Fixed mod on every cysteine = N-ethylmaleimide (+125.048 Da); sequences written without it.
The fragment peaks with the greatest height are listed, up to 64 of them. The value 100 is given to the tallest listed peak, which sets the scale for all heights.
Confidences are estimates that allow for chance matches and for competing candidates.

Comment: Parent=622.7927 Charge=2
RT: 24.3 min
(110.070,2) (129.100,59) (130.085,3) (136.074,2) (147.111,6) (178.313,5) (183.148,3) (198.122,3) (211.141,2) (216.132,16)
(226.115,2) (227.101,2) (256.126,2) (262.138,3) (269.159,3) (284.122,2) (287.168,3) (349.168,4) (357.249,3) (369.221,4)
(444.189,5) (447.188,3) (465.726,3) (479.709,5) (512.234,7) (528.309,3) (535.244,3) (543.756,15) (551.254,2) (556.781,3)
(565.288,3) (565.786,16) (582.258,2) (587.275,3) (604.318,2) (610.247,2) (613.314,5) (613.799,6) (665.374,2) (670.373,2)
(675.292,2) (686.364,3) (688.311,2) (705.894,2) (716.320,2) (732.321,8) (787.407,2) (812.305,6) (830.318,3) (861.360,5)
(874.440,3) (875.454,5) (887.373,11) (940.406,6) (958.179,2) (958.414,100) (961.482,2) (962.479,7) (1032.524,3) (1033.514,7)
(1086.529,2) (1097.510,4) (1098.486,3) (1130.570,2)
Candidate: ASKPEGYYSDK
Assignment confidence: 99%
Mods: none; Elemental formula: C55H81N13O20; Error: -1.0 ppm; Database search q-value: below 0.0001; Precursor neutral mass: 1243.571 Da; Order not fixed by the main ion series: none
Peaks accounted for: 147.111 -> y1, 262.138 -> y2, 349.168 -> y3, 512.234 -> y4, 675.292 -> y5, 732.321 -> y6, 861.360 -> y7, 958.414 -> y8, 479.709 -> y8++, 1086.529 -> y9, 543.756 -> y9++, 587.275 -> y10++, 287.168 -> b3, 1098.486 -> b10, 129.100 -> y1-H2O, 130.085 -> y1-NH3, 940.406 -> y8-H2O, 535.244 -> y9-NH3++, 269.159 -> b3-H2O, 716.320 -> b7-NH3, 613.799 -> prec-H2O++, 198.122 -> internal SK-H2O, 216.132 -> internal SK, 227.101 -> internal PE, 284.122 -> internal PEG, 447.188 -> internal PEGY, 610.247 -> internal PEGYY, 136.074 -> imm. Y

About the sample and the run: Species in the dataset: Yarrowia lipolytica and Rhodotorula toruloides. The sample: strain: IFO0880; material: cells; method: label-free data-dependent acquisition, Orbitrap Fusion Lumos. Digestion enzyme: trypsin. Fragmentation was done with HCD.